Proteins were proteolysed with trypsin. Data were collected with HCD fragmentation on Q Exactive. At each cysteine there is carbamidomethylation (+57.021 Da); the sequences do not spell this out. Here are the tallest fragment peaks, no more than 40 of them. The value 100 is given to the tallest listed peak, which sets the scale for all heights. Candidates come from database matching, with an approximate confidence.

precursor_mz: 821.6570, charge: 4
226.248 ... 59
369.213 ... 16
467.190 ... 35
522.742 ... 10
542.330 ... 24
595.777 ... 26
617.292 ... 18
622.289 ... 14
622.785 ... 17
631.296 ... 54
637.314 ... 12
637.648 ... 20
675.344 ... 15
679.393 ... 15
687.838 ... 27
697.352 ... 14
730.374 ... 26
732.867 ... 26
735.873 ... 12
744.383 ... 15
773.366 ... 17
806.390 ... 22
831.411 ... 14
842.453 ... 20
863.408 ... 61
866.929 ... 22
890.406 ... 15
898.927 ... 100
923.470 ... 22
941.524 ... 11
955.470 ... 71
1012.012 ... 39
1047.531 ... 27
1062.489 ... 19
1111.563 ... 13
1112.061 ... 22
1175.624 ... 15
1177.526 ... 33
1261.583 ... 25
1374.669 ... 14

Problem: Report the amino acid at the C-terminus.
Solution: K, lysine.

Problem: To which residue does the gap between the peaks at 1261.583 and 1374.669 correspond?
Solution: That is a gap of 113.086, so it matches leucine or isoleucine (L/I) (residue mass 113.084).

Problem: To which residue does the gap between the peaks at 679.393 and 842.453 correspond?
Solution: The difference is 163.060, which corresponds to tyrosine (Y), residue mass 163.063.

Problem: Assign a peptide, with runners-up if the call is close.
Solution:
* DKATSNICTAQALLANM(+15.99)AAM(+15.99)YAVYHGPAGLK (near certain)

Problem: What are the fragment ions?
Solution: b(10)-H2O++ at 522.742, y(6) at 542.330, b(11)++ at 595.777, b(6) at 617.292, b(12)-H2O++ at 622.289, b(12)-NH3++ at 622.785, b(12)++ at 631.296, y(18)+++ at 637.314, y(18)+++ isotope at 637.648, y(7) at 679.393, b(13)++ at 687.838, y(13)++ at 697.352, b(7) at 730.374, y(14)++ at 732.867, b(14)-NH3++ at 735.873, b(14)++ at 744.383, y(15)++ at 806.390, y(16)-CH4SO++ at 831.411, y(8) at 842.453, y(16)++ at 863.408, y(17)-CH4SO++ at 866.929, b(8) at 890.406, y(17)++ at 898.927, y(18)-CH4SO++ at 923.470, y(9) at 941.524, y(18)++ at 955.470, y(19)++ at 1012.012, y(20)++ at 1047.531, b(10) at 1062.489, y(21)++ at 1111.563, y(21)++ isotope at 1112.061, y(11) at 1175.624, b(12) at 1261.583, b(13) at 1374.669